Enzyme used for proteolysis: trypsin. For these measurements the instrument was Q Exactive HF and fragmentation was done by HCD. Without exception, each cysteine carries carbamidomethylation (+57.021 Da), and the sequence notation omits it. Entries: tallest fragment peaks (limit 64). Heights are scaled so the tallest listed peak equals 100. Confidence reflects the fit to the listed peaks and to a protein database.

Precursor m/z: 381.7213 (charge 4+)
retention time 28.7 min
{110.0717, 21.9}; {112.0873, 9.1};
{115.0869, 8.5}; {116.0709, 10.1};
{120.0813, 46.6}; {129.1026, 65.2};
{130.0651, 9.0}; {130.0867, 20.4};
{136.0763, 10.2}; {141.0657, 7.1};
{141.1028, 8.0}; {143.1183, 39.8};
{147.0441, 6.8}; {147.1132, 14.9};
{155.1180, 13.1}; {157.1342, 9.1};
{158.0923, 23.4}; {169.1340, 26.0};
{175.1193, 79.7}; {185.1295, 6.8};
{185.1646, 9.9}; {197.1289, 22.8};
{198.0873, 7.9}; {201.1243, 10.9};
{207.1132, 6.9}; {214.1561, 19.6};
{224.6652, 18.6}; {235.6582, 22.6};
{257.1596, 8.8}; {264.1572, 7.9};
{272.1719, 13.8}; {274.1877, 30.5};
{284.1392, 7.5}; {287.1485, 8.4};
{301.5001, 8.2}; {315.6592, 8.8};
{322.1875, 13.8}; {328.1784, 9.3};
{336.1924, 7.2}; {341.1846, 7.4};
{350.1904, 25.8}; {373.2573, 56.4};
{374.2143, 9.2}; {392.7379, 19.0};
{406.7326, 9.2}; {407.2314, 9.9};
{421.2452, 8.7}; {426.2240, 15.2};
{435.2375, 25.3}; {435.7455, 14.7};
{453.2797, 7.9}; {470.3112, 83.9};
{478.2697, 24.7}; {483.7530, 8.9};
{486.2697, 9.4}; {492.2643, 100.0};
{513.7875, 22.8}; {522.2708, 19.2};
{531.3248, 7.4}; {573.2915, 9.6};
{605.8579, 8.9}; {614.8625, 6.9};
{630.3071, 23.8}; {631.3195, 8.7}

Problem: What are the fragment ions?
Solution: [(175.1193, "y1+ +R"), (274.1877, "y2+ +V"), (373.2573, "y3+ +V"), (470.3112, "y4+ +P"), (235.6582, "y4++"), (350.1904, "b6++"), (406.7326, "b7++ +I"), (492.2643, "b9++ +GN"), (158.0923, "y1-NH3+"), (257.1596, "y2-NH3+"), (453.2797, "y4-NH3+"), (341.1846, "b6-H2O++"), (483.7530, "b9-NH3++"), (169.1340, "internal PV-CO"), (197.1289, "internal PV"), (112.0873, "imm R-NH3")]

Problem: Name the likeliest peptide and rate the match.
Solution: RRPGMTIGNAPVVR (prob. 99%)

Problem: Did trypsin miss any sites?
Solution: 1, after R1.

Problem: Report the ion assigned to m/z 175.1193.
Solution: What appears at m/z 175.1193 is y1+, namely the last residue (R), charge 1+.